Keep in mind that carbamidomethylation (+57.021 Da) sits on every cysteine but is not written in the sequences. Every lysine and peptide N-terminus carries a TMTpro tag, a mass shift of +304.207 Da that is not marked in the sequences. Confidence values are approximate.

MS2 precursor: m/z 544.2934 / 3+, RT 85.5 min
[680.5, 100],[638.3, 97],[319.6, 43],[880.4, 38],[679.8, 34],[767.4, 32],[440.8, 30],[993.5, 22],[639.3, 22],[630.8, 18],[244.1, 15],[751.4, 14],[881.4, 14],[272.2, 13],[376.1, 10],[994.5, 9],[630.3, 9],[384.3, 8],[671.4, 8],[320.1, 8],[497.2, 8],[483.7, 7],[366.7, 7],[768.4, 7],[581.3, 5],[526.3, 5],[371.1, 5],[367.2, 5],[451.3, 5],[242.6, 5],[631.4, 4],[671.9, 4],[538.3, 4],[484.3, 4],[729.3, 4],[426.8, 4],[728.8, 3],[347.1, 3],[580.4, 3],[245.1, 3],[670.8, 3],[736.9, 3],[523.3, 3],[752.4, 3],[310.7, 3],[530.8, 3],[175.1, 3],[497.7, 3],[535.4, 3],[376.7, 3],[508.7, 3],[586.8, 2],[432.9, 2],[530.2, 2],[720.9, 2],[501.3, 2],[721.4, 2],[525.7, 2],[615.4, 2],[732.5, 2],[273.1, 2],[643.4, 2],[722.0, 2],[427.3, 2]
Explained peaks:
175.1	y1 +R
347.1	y3 +GD
484.3	y4 +H
638.3	y6 +PG
319.6	y6^2
751.4	y7 +L
376.1	y7^2
432.9	y8^2 +L
525.7	y9^2 +W
581.3	b2 +FE
767.4	b3 +W
384.3	b3^2
880.4	b4 +L
440.8	b4^2
993.5	b5 +L
497.2	b5^2
671.4	b9^2
272.2	y2-H2O
639.3	y6 13C
752.4	y7 13C
768.4	b3 13C
881.4	b4 13C
994.5	b5 13C
Rank 1: FEWLLPGHGDR (confidence 99%)
PTMs: only the fixed ones | Molecular formula: C70[13C]7H112N18[15N]2O19 | Theoretical neutral mass: 1629.8588 Da | From protein: Metallo-beta-lactamase superfamily hydrolase (KY5_7885c, A0A291QN49) | Protein positions: 247-257

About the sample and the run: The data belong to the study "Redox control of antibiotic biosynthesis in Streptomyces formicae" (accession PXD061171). Species sampled: Streptomyces formicae. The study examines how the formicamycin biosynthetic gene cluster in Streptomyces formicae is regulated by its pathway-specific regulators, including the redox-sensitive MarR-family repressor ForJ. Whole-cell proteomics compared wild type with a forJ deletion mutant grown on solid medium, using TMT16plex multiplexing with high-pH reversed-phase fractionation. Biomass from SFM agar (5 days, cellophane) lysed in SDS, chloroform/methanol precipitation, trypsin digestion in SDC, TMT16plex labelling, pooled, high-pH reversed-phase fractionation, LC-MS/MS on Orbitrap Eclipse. Sample details: material: whole-cell biomass; medium: SFM agar; time: 5 days growth. The digesting enzyme was trypsin. Note that the data were acquired on Orbitrap Eclipse with CID fragmentation. Fragments were measured at unit resolution, so match them within 0.5 m/z.